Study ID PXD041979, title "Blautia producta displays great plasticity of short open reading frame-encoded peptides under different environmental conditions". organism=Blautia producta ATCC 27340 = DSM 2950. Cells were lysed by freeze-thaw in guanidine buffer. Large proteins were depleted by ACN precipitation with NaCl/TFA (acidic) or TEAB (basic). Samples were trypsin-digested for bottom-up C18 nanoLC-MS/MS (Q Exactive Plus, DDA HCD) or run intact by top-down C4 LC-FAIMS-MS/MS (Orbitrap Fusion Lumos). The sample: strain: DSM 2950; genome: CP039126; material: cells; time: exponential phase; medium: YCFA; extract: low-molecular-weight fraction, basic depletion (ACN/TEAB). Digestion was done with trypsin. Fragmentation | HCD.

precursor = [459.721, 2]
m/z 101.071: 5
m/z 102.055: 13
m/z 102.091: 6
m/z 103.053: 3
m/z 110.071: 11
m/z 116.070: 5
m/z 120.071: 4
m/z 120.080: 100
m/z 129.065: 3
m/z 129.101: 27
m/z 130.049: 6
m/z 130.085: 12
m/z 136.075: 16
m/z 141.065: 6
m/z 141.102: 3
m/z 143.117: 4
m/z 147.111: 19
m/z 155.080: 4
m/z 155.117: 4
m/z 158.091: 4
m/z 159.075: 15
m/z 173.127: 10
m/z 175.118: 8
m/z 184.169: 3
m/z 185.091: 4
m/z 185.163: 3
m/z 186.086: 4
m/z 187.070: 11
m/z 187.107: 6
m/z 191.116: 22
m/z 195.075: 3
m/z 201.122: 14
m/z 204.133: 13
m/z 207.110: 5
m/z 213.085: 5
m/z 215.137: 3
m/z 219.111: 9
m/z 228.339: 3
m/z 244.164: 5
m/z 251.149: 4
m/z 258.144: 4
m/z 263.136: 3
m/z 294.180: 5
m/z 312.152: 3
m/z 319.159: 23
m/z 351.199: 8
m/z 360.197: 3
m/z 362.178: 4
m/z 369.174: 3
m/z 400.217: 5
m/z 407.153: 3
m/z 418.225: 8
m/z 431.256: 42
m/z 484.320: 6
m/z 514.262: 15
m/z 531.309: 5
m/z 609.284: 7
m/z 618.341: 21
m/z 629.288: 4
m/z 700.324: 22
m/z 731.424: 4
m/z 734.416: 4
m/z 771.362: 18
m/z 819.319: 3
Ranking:
1. FAADYGFK (prob. 0.99)
Mods: none; Formula: C45H59N9O12; Monoisotopic mass: 917.4283 Da; Share of listed intensity explained: 45%; Bond coverage: 7 of 7; Precursor neutral mass: 917.427 Da
Interpreted peaks: 120.080 -> imm. F | 129.101 -> y1-H2O | 130.085 -> y1-NH3 | 136.075 -> imm. Y | 147.111 -> y1 | 191.116 -> a2 | 219.111 -> b2 | 294.180 -> y2 | 351.199 -> y3 | 407.153 -> int(ADYG) | 514.262 -> y4 | 629.288 -> y5 | 700.324 -> y6 | 771.362 -> y7